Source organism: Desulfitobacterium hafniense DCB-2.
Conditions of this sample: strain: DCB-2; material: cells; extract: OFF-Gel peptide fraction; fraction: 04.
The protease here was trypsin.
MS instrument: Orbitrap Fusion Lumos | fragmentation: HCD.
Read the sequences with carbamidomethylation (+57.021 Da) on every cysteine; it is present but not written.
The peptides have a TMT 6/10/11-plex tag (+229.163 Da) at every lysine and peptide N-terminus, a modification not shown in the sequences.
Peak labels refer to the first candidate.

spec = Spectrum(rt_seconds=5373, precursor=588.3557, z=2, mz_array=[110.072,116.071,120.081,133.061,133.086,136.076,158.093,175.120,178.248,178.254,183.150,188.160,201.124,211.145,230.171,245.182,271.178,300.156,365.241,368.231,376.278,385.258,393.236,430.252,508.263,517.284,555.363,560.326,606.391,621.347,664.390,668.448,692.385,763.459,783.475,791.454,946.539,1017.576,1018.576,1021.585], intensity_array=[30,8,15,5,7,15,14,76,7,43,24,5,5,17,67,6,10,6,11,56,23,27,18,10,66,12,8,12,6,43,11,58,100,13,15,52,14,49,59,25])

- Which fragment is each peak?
  692.385 b4; 175.120 y1; 230.171 cleaved tag; 508.263 b2; 668.448 y6; 368.231 y3-NH3; 791.454 b5; 621.347 b3; 385.258 y3; 183.150 internal PL-CO; 393.236 b1; 211.145 internal PL; 136.076 Y immonium; 783.475 y7; 158.093 y1-NH3; 763.459 a5; 664.390 a4; 365.241 a1; 271.178 y2-NH3; 555.363 y5; 300.156 internal DLA

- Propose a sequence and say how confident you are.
  YDLAVPLR [confident]

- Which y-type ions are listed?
  y1, y3, y5, y6 and y7.

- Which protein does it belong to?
  threonine ammonia-lyase (Dhaf_1079, B8FZR5), residues 364 to 371.